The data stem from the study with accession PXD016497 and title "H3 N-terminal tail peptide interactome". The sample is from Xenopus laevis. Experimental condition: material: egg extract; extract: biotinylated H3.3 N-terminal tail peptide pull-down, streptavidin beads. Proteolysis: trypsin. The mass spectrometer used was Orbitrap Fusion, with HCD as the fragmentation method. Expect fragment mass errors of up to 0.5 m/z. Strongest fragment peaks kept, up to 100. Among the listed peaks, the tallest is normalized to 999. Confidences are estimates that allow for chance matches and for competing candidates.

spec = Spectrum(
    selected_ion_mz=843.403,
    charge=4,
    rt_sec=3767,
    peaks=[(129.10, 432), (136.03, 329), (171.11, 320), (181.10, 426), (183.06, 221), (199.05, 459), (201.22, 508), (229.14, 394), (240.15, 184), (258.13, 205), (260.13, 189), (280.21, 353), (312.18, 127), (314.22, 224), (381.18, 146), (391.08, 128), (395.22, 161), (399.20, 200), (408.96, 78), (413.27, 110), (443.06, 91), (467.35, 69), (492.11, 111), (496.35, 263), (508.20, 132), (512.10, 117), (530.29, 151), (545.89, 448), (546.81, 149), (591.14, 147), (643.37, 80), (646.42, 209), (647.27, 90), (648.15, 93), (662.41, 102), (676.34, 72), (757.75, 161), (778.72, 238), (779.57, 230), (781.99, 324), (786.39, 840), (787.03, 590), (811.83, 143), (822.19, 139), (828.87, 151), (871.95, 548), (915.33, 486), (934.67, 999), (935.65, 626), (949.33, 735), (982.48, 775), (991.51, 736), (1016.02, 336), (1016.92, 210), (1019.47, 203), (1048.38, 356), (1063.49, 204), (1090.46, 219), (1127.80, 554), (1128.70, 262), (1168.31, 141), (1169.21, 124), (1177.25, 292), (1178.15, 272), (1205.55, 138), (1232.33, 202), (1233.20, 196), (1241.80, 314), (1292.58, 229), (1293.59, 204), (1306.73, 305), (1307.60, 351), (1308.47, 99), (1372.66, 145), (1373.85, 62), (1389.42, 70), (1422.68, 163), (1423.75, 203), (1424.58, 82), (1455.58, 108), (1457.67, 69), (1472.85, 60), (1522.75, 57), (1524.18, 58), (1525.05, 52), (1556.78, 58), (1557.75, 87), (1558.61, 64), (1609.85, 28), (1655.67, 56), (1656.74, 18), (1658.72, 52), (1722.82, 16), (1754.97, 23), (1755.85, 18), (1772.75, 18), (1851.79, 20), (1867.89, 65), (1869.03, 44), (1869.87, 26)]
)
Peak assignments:
y5	646.42
y9	991.51
y9^2	496.35
y10	1090.46
y10^2	545.89
y11	1205.55
y12	1292.58
y13	1455.58
y14	1556.78
y15	1655.67
y15^2	828.87
y16^3	591.14
y17	1867.89
y19^2	1063.49
y20^2	1127.80
y21^2	1177.25
y23^2	1306.73
y24^3	915.33
y25^2	1422.68
y27^2	1522.75
b2	229.14
b6^2	314.22
y1-H2O	129.10
y2-H2O	258.13
y21-H2O^2	1168.31
y22-H2O^2	1232.33
b5-H2O	508.20
a2	201.22
a4	399.20
y17^2 or y8	934.67
Imm-Y	136.03
y5 M+1	647.27
y12 M+1	1293.59
y15 M+1	1656.74
y17 M+1	1869.03
Best match: IDPTVTMMQVEEKPDVTYSDVGGCKEQIEK selected as M+1
Estimated probability: 0.85
Other candidates: something unlisted, probability 0.15
Elemental formula: C143H233N35O52S3; Monoisotopic mass: 3368.5826 Da; Bond coverage: 18 of 29; Measured neutral mass: 3369.583 Da (M+1 peak); Order not shown by the fragments: I1-D2, T4-V5, M8-Q9, E12-K13, G22-K25, E26-K30